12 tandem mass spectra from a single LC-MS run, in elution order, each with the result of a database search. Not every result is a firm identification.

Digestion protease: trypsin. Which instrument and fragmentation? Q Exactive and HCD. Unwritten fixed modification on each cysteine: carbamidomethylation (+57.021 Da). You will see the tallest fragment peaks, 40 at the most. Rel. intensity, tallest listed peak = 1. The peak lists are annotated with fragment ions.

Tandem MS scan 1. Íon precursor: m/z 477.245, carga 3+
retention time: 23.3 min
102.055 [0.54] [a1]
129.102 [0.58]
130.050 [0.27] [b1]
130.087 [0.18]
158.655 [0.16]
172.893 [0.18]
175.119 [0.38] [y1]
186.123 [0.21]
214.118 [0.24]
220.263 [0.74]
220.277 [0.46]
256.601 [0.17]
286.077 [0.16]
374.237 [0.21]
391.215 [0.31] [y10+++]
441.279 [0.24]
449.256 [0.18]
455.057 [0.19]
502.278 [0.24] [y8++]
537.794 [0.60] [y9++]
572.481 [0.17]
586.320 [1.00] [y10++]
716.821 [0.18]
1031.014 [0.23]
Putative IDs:
#1 [Acetyl]-SEPANERPGFKR: 90%

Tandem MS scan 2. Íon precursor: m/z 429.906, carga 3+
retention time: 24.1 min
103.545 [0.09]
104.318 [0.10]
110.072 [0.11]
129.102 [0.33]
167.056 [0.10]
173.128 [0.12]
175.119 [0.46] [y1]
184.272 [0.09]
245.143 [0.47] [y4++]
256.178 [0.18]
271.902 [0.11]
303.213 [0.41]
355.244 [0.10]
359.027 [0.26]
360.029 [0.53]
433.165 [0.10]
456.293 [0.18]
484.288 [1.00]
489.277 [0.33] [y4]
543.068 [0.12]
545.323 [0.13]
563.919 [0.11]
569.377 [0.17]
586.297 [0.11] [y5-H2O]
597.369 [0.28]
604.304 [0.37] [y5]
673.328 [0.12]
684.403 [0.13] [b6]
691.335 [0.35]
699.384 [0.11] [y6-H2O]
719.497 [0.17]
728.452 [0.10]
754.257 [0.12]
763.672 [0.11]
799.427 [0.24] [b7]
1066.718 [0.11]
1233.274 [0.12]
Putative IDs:
#1 TREALLDKADR: 70%

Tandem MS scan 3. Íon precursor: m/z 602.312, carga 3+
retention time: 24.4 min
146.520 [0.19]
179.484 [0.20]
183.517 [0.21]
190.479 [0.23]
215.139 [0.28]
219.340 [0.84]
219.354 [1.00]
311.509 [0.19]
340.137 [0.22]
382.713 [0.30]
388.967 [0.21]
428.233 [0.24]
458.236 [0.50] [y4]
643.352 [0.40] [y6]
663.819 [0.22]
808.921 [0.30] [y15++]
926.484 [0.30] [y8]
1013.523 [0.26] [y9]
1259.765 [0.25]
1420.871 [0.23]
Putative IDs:
#1 TSGGRHPVSPWGKPEGR: 90%

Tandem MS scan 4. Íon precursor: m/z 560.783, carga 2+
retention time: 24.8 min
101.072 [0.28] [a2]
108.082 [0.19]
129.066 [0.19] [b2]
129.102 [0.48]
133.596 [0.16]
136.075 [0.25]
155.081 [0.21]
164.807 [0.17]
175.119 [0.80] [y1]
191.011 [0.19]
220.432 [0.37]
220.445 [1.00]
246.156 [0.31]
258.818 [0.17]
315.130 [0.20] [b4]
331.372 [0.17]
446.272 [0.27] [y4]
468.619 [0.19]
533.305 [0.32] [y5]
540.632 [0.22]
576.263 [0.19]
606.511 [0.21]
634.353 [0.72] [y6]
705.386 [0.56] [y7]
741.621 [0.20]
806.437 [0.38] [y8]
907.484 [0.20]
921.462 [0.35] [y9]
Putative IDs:
#1 AGADTATSLASR: 99%

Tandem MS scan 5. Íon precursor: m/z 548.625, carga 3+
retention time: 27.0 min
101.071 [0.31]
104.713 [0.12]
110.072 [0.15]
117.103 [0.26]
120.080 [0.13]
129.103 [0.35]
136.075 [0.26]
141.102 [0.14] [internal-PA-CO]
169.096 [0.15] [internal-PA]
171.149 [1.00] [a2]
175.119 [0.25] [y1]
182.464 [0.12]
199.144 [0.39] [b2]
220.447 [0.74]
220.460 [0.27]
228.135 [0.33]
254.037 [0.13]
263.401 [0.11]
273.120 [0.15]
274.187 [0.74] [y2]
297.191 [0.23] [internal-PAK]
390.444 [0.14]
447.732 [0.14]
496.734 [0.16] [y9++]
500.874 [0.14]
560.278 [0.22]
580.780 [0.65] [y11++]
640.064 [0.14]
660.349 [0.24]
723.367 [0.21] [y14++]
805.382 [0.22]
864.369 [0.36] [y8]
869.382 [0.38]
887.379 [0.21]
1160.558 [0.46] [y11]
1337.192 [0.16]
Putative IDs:
#1 VVATIPAKSGSEDDVR: 90%

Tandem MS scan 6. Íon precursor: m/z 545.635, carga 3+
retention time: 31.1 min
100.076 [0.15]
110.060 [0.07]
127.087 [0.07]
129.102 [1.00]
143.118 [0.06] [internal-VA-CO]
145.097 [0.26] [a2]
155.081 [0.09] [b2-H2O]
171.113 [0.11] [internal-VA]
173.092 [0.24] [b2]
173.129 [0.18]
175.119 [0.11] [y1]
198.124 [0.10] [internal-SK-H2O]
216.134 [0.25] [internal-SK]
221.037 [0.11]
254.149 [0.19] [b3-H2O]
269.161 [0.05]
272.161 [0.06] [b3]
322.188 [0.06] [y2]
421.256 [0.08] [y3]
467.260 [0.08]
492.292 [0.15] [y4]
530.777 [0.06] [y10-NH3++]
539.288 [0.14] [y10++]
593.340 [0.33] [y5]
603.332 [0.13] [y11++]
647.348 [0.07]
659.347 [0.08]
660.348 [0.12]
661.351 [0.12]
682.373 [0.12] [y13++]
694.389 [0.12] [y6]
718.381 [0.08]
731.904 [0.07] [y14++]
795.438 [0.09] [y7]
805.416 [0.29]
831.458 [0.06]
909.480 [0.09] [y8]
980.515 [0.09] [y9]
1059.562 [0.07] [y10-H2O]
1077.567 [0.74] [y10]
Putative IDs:
#1 ATVASKPANTTTAVFR: 99%

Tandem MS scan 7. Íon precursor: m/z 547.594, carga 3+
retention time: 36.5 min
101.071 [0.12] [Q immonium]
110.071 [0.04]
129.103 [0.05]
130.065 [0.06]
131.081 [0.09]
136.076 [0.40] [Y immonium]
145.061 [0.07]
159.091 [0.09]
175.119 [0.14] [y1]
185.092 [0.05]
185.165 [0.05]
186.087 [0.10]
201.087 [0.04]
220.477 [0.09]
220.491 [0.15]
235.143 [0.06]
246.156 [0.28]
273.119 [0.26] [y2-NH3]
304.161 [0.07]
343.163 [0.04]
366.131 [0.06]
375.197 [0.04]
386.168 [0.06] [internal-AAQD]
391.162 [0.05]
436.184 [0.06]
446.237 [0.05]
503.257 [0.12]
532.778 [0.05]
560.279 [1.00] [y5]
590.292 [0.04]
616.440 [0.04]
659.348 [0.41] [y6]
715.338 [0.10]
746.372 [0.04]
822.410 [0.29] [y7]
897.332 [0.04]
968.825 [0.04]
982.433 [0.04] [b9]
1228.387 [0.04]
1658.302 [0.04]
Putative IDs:
#1 KAGTMSDQYVAAQDR: 90%

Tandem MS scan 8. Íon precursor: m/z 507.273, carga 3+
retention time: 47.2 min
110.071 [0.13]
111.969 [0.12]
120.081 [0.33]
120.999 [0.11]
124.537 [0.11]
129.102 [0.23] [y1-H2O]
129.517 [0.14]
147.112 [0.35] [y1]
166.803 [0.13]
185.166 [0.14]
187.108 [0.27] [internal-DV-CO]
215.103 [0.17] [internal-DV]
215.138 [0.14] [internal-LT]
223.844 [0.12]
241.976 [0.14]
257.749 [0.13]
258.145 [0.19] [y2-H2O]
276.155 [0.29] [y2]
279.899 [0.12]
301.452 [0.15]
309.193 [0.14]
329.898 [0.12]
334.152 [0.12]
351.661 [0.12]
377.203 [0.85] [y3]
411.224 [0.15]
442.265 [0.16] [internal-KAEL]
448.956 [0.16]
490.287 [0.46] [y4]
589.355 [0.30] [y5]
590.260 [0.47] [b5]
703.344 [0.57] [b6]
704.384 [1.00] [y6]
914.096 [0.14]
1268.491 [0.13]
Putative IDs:
#1 M[Oxidation]NKAELIDVLTEK: 99%

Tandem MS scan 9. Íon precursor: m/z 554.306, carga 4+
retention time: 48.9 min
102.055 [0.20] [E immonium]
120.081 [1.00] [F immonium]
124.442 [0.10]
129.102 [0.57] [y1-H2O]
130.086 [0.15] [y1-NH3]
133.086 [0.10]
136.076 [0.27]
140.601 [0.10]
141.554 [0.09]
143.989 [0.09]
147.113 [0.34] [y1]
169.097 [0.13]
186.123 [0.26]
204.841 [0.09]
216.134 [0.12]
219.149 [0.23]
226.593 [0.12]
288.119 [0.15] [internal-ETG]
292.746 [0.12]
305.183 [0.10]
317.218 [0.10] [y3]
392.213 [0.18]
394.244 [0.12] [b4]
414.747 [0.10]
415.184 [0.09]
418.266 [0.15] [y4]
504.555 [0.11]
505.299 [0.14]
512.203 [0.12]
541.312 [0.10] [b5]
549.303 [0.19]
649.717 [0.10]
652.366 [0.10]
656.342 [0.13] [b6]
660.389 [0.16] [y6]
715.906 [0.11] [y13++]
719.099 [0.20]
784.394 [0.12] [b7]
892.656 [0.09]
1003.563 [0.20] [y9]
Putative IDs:
#1 KPPAFDQLEGKTEILETGIK: 90%

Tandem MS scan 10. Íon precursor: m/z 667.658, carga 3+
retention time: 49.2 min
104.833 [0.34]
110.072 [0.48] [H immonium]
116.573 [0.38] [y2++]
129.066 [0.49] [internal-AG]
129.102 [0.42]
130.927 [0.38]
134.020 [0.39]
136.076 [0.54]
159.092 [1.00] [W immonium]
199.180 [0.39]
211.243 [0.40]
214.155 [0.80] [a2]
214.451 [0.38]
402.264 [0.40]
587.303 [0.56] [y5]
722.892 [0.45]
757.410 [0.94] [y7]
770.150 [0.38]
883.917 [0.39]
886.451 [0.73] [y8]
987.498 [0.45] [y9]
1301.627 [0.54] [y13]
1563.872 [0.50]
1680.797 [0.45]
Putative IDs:
#1 QIGSWQAGDATEGLAHFGR: 90%

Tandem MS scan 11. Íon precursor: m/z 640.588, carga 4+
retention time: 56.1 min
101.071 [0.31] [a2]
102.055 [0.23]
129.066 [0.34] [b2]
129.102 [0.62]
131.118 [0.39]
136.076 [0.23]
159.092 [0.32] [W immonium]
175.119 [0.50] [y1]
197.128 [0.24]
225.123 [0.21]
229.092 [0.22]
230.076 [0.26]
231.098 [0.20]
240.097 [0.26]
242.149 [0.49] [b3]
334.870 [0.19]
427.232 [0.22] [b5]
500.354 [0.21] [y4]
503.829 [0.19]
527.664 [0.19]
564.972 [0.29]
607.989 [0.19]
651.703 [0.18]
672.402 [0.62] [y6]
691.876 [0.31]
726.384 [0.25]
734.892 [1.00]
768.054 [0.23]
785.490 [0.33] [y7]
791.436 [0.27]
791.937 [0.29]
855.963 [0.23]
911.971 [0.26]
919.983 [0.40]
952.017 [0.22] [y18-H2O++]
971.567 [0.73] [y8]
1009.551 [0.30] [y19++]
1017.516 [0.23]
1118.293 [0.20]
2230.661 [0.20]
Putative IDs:
#1 GALQGDPGSGKPDAHTVWIGDVLIR: 90%

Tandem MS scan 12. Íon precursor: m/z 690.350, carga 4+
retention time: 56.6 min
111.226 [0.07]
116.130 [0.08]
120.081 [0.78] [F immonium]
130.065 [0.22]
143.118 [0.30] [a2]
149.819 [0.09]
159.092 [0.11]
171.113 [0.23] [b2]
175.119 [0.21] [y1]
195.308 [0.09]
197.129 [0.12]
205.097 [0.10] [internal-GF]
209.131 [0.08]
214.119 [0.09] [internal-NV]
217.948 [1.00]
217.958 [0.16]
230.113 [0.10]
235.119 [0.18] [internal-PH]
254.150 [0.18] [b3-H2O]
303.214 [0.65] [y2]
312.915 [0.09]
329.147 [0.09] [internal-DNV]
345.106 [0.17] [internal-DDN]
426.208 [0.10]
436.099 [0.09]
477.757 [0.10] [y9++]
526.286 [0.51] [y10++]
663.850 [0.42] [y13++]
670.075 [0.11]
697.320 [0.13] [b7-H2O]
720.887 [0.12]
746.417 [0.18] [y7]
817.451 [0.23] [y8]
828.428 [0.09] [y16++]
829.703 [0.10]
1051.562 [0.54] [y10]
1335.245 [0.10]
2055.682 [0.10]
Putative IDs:
#1 GLTVDDNVAAFSELGFAPHAAGLSDKR: 90%